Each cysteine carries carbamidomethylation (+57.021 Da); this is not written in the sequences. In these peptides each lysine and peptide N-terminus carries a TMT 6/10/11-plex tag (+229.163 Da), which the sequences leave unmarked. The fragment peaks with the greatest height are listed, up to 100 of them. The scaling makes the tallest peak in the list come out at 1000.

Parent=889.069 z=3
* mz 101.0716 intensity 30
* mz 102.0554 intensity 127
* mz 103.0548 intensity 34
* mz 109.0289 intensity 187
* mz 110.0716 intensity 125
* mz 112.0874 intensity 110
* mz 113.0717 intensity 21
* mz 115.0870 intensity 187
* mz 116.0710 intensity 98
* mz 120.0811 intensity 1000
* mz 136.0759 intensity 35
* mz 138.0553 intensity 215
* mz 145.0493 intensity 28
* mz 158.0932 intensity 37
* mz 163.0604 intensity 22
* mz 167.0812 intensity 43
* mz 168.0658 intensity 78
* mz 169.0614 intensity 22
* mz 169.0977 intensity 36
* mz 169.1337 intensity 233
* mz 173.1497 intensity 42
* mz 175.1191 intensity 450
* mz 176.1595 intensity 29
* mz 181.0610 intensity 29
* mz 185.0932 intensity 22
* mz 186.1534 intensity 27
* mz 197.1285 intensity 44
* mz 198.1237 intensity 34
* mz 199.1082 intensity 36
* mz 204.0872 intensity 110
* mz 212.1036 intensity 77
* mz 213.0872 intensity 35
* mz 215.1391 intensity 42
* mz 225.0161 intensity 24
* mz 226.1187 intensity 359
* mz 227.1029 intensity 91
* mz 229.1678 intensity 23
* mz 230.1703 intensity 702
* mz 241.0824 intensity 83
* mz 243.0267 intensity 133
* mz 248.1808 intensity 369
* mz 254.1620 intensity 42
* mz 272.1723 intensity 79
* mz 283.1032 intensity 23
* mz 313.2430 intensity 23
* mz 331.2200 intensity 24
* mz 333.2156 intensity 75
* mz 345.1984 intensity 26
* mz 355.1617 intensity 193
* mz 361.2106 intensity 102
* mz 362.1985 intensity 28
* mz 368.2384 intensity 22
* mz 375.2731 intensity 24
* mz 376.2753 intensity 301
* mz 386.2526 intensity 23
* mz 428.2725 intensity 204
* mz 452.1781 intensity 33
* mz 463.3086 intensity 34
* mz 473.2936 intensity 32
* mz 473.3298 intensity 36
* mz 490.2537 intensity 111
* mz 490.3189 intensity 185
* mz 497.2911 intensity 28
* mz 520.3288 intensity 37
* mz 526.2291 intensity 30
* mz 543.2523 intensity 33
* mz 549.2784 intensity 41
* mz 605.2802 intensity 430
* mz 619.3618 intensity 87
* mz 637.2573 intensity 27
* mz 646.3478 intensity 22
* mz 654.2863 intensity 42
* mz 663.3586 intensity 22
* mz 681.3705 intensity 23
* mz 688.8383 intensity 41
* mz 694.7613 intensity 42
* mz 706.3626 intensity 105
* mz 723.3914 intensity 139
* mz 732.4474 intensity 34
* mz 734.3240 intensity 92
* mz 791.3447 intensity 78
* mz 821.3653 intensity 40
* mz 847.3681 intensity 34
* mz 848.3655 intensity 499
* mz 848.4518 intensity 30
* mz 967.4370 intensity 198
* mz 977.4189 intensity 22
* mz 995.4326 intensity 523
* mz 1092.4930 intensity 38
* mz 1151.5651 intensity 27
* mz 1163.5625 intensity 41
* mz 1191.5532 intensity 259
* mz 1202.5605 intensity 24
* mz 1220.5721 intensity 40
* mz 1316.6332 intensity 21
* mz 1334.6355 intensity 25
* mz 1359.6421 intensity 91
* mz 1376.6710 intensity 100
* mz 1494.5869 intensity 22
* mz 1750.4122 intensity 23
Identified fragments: y1 (175.1191) | y2 (331.2200) | y3 (428.2725) | y6 (821.3653) | b1 (361.2106) | b2 (490.2537) | b3 (605.2802) | b4 (734.3240) | b5 (791.3447) | b6 (848.3655) | b7 (995.4326) | b8 (1092.4930) | b9 (1191.5532) | y1-NH3 (158.0932) | y4-H3PO4 (497.2911) | y6-H3PO4 (723.3914) | y6-H3PO4++ (362.1985) | y10-H3PO4 (1151.5651) | y12-H3PO4 (1376.6710) | y12-H3PO4++ (688.8383) | b7-H2O (977.4189) | a1 (333.2156) | a7 (967.4370) | a9 (1163.5625) | int. PV-CO (169.1337) | int. PV (197.1285) | int. PQ-CO (198.1237) | int. PE-CO (199.1082) | int. PQ (226.1187) | int. PE (227.1029) | int. PR (254.1620) | int. PQE (355.1617) | int. PQENG (526.2291) | int. PQENGQ (654.2863) | immonium Q (101.0716) | immonium E (102.0554) | immonium R-NH3 (112.0874) | immonium F (120.0811) | whole tag (230.1703)
Best hit: MEDEGGFPVPQENGQPES[Phospho]PRR
Match confidence: high, 99%
Could also be: none close
Modifications: phosphorylation on S18 | Elemental formula: C106[13C]4H171N31[15N]O41PS | Bond coverage: 13 of 20 | Source protein: Protein FAM83H (FAM83H, Q6ZRV2) | Taxon: Homo sapiens | Neutral mass: 2664.185 Da | Residues the ladder does not order: P10-Q15, P16-S18

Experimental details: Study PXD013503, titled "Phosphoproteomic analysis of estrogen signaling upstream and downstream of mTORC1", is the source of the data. Sample: Homo sapiens. Recorded on Q Exactive.